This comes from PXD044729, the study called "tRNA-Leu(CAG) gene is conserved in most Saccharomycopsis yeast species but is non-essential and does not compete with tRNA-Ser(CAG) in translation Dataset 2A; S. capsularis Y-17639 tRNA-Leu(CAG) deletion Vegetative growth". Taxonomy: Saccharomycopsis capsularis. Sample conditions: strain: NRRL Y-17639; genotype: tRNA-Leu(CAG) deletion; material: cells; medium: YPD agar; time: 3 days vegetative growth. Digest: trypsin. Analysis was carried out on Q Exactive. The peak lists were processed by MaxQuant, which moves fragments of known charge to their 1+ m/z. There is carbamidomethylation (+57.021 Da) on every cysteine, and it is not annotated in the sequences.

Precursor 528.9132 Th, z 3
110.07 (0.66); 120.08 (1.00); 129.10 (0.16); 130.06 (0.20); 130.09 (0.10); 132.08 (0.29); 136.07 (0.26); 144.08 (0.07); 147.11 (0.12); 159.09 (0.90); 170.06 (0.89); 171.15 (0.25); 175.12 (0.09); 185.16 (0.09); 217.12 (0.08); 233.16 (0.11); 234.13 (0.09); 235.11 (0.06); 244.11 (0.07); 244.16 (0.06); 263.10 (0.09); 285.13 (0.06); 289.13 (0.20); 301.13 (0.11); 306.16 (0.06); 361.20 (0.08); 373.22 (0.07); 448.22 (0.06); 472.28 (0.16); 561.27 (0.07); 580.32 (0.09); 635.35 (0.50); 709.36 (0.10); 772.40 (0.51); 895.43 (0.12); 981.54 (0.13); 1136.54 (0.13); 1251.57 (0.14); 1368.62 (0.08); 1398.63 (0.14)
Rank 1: WFDSNYHYVRPT
Probability: 0.99
Modifications: none | Formula: C75H97N19O20 | Calculated mass: 1583.7157 Da | Mass error: +1.3 ppm | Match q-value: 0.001 | Protein: 5-methyltetrahydropteroyltriglutamate--homocysteine S-methyltransferase (DASC09_046730, A0AAV5QT74) | Residues: 117-128 | Measured neutral mass: 1583.718 Da | Peptide ends: one end was not made by the enzyme
Peak identities:
217.12,y2
373.22,y3
472.28,y4
635.35,y5
772.40,y6
1136.54,y9
1251.57,y10
1398.63,y11
1368.62,b10
306.16,a2
235.11,internal FD-28
263.10,internal FD
301.13,internal YH
110.07,Imm-H
120.08,Imm-F
136.07,Imm-Y
159.09,Imm-W